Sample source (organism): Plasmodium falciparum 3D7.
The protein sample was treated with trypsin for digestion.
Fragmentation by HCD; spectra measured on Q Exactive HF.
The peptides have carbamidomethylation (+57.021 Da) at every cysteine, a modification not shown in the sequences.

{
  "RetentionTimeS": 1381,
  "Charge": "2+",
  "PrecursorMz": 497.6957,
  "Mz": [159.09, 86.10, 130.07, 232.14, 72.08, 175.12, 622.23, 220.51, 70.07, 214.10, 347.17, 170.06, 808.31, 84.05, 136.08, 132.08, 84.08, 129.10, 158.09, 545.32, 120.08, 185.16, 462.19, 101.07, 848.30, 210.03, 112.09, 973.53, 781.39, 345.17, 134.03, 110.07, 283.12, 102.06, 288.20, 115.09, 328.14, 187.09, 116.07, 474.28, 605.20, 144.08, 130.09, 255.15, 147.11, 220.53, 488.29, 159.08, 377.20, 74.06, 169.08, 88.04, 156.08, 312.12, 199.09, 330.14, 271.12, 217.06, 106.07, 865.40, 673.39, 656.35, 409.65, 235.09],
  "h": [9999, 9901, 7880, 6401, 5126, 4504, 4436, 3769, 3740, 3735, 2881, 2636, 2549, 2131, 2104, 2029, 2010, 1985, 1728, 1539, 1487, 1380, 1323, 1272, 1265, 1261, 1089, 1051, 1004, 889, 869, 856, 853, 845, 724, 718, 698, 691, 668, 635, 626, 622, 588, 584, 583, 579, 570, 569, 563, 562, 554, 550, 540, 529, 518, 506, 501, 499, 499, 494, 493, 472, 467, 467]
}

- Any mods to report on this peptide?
  Affirmative: deamidation on N4.

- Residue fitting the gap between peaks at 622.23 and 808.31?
  The peaks are 186.08 apart, matching tryptophan (W) with residue mass 186.08.

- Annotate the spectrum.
  m/z 159.09: Imm-W
m/z 232.14: y2
m/z 175.12: y1
m/z 622.23: y5
m/z 347.17: y3
m/z 808.31: y6
m/z 158.09: y1-NH3
m/z 462.19: y4
m/z 112.09: Imm-R-NH3
m/z 345.17: a2
m/z 605.20: y5-NH3
m/z 88.04: Imm-D
m/z 330.14: y3-NH3

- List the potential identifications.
  WWCN(+0.98)DGR 99%